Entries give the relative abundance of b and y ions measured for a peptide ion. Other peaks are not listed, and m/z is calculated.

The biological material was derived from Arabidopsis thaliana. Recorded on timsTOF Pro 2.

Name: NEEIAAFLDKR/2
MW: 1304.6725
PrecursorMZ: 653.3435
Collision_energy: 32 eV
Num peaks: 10
303.214 58 y2
373.135 70 b3
486.219 19 b4
531.325 79 y4
628.294 13 b6
678.393 23 y5
749.430 87 y6
820.468 100 y7
933.552 70 y8
1062.594 16 y9

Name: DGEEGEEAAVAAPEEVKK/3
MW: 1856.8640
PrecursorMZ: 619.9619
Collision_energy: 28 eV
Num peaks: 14
436.248 35 y8(2+)
488.162 68 b5
503.319 33 y4
621.340 48 y12(2+)
714.372 90 y14(2+)
729.414 71 y6
778.894 100 y15(2+)
800.451 81 y7
817.285 46 b8
871.488 62 y8
888.322 43 b9
970.557 37 y9
1058.427 41 b11
1112.631 55 y11

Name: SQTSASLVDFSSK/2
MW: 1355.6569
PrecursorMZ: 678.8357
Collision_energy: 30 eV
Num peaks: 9
468.245 100 y4
475.215 57 b5
682.341 15 y6
774.399 76 b8
795.425 69 y7
882.457 66 y8
953.494 54 y9
1040.526 87 y10
1141.573 47 y11

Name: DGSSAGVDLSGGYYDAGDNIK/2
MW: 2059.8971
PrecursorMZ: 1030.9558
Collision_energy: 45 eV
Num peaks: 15
418.157 71 b5
546.288 100 y5
574.247 75 b7
617.325 61 y6
689.274 81 b8
732.352 87 y7
802.358 84 b9
889.390 16 b10
895.416 71 y8
946.411 16 b11
1115.500 13 y10
1259.554 66 y12
1329.559 40 b14
1372.638 44 y13
1487.665 68 y14

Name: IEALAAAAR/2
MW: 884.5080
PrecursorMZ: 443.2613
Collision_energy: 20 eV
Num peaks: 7
314.171 49 b3
317.193 73 y3
388.230 45 y4
459.267 68 y5
572.352 100 y6
643.389 87 y7
772.431 41 y8

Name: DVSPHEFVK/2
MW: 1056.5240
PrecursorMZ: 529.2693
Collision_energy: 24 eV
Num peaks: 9
302.135 46 b3
393.250 63 y3
522.292 67 y4
659.351 23 y5
665.289 100 b6
756.404 77 y6
812.357 12 b7
843.436 46 y7
911.426 14 b8

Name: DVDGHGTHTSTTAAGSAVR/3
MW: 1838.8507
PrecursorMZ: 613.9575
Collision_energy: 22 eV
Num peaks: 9
330.130 84 b3
432.257 26 y4
560.315 76 y6
605.260 77 b12(2+)
704.808 100 b15(2+)
732.400 30 y8
755.871 66 y16(2+)
920.480 51 y10
1021.527 41 y11

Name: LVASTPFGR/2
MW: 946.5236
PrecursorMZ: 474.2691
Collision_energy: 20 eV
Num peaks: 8
284.197 42 b3
371.229 100 b4
379.209 42 y3
476.262 55 y4
577.309 57 y5
664.341 53 y6
735.378 67 y7
834.447 30 y8

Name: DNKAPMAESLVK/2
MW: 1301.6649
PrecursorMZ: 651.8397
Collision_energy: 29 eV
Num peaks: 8
358.172 71 b3
429.209 100 b4
575.340 73 y5
646.377 72 y6
728.340 54 b7
874.470 94 y8
944.414 77 b9
945.507 71 y9

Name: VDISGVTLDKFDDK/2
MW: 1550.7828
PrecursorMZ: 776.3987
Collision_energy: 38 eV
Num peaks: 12
262.140 100 y2
415.219 60 b4
472.240 67 b5
652.330 52 y5
767.357 32 y6
880.441 15 y7
981.489 67 y8
1080.557 42 y9
1137.579 50 y10
1224.611 31 y11
1337.695 46 y12
1452.722 66 y13

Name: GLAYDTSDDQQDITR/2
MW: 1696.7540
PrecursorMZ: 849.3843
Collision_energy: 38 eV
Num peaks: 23
242.150 37 b3
276.167 63 y2
389.251 54 y3
405.213 42 b4
504.278 93 y4
520.240 100 b5
621.288 23 b6
632.336 72 y5
708.320 42 b7
760.395 57 y6
823.347 47 b8
875.422 52 y7
938.374 26 b9
990.449 19 y8
1066.432 23 b10
1077.481 72 y9
1178.528 66 y10
1194.491 24 b11
1293.555 58 y11
1309.518 17 b12
1456.619 30 y12
1523.650 23 b14
1527.656 14 y13

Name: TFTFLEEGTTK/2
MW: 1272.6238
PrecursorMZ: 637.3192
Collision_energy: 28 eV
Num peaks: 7
350.171 98 b3
406.230 53 y4
535.272 86 y5
664.315 79 y6
777.399 57 y7
924.467 100 y8
1025.515 39 y9